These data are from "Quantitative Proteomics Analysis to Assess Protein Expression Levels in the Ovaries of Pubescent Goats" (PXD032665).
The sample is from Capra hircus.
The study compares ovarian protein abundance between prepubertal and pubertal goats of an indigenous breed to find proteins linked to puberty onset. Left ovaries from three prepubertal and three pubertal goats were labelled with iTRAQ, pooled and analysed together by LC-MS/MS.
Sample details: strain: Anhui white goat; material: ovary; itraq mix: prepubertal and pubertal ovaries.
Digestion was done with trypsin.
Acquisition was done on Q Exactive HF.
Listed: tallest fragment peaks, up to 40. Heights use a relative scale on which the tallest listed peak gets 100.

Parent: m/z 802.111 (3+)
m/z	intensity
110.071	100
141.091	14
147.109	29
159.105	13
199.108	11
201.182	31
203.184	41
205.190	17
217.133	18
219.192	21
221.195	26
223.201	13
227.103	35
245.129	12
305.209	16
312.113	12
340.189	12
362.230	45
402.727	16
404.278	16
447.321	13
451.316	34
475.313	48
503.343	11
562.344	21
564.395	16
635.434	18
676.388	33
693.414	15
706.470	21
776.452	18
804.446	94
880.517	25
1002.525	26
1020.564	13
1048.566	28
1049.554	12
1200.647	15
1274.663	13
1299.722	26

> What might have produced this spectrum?
  [+304.2054]-GISNQPFPELHC[+71.0371]AALK[+304.2054]	90%

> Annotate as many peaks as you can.
451.316 y1
564.395 y2
635.434 y3
706.470 y4
880.517 y5
362.230 b1
475.313 b2
562.344 b3
676.388 b4
804.446 b5
1048.566 b7
1274.663 b9
447.321 a2
776.452 a5
1020.564 a7
227.103 internal PE
312.113 internal HC[+71.0371]
110.071 Imm-H
305.209 cleaved tag

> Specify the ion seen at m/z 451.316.
It is y1 at m/z 451.316: the last residue (K), charge 1+.

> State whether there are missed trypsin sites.
No missed sites.

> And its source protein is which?
26S proteasome non-ATPase regulatory subunit 5 (A0A8C2PHA3), residues 445 to 460; it is shared, with other genes numbering 1.